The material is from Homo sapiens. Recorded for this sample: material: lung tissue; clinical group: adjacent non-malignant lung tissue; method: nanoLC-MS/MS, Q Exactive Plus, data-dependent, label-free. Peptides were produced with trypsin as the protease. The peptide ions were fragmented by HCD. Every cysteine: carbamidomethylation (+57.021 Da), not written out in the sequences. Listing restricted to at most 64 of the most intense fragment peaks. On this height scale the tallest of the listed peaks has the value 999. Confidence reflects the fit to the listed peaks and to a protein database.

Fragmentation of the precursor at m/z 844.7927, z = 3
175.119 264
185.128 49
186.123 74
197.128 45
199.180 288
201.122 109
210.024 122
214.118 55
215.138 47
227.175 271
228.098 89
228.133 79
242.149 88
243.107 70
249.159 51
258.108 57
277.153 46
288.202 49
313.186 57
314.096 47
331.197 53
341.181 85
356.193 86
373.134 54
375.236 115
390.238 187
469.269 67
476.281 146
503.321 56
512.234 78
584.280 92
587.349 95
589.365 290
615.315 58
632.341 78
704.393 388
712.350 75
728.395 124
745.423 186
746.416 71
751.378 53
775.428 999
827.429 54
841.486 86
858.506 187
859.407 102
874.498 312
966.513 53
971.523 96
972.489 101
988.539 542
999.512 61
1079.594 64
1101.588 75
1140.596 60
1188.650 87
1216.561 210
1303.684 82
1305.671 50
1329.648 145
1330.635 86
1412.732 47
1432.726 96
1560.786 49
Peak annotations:
mz,ion
175.12,y1 +R
288.20,y2 +L
375.24,y3 +S
476.28,y4 +T
589.37,y5 +L
704.39,y6 +D
775.43,y7 +A
874.50,y8 +V
988.54,y9 +N
1188.65,y11 +SL
1303.68,y12 +D
1432.73,y13 +E
1560.79,y14 +Q
227.18,b2 +II
390.24,b3 +Y
503.32,b4 +L
745.42,b6 +NQ
858.51,b7 +L
728.40,b6-17
841.49,b7-17
1412.73,b12-18
199.18,a2
186.12,int(NV-28)
197.13,int(LT-18)
201.12,int(SL)
214.12,int(NV)
215.14,int(LT)
228.13,int(LN)
242.15,int(QL)
243.11,int(NQ)
249.16,int(IY-28)
258.11,int(QE)
277.15,int(IY)
356.19,int(LNQ)
373.13,int(QED)
Candidates, best first:
1. IIYLNQLLQEDSLNVADLTSLR selected as M+1 | 90%
Modifications: none | Calculated mass: 2530.3643 Da | Explained intensity: 71% | Protein match: Proteasome activator complex subunit 2 (PSME2, Q9UL46) | Protein positions: 40-61 | Neutral mass: 2531.356 Da (M+1 peak) | Order not shown by the fragments: N5-Q6, S12-L13